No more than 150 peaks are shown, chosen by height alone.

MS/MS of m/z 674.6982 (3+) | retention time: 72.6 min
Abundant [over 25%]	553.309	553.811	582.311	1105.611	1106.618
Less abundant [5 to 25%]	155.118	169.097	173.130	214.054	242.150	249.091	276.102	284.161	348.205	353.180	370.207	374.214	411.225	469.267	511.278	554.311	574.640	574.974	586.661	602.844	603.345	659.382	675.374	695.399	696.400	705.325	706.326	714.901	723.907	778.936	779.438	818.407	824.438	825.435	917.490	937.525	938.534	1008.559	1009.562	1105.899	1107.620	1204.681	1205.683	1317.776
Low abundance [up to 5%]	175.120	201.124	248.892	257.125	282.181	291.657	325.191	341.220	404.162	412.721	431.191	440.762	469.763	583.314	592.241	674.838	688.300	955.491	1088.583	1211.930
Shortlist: {"ISTM(ox)QQIVPALEIAHQAR": "99%"}
Chemical formula: C87H148N26O27S | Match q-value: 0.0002 | Taxon: Ramazzottius varieornatus | Observed mass: 2021.073 Da
Identified fragments:
- 175.120: y1
- 374.214: y3
- 511.278: y4
- 582.311: y5
- 291.657: y5++
- 695.399: y6
- 348.205: y6++
- 824.438: y7
- 412.721: y7++
- 937.525: y8
- 469.267: y8++
- 1008.559: y9
- 1105.611: y10
- 553.309: y10++
- 1204.681: y11
- 602.844: y11++
- 1317.776: y12
- 659.382: y12++
- 201.124: b2
- 705.325: b6
- 818.407: b7
- 917.490: b8
- 1088.583: y10-NH3
- 714.901: y13-NH3++
- 778.936: y14-NH3++
- 284.161: b3-H2O
- 431.191: b4-H2O
- 688.300: b6-NH3
- 173.130: a2
- 169.097: internal-PA
- 242.150: internal-QI
- 249.091: internal-TM(ox)
- 257.125: internal-QQ
- 276.102: internal-M(ox)Q
- 282.181: internal-PAL
- 341.220: internal-QIV
- 370.207: internal-QQI
- 404.162: internal-M(ox)QQ
- 411.225: internal-PALE
- 553.811: y10++ isotope
- 554.311: y10++ 2nd isotope
- 583.314: y5 isotope
- 603.345: y11++ isotope
- 696.400: y6 isotope
- 706.326: b6 isotope
- 779.438: y14-NH3++ isotope
- 825.435: y7 isotope
- 938.534: y8 isotope
- 1009.562: y9 isotope
- 1106.618: y10 isotope
- 1107.620: y10 2nd isotope
- 1205.683: y11 isotope

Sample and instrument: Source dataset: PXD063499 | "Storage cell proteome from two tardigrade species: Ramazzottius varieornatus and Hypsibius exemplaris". Species in the dataset: Ramazzottius varieornatus and Hypsibius exemplaris. Conditions of this sample: material: storage cells; treatment: starved 48 h. Protease used: trypsin. Instrument used: Orbitrap Exploris 480. Fragmentation used: HCD.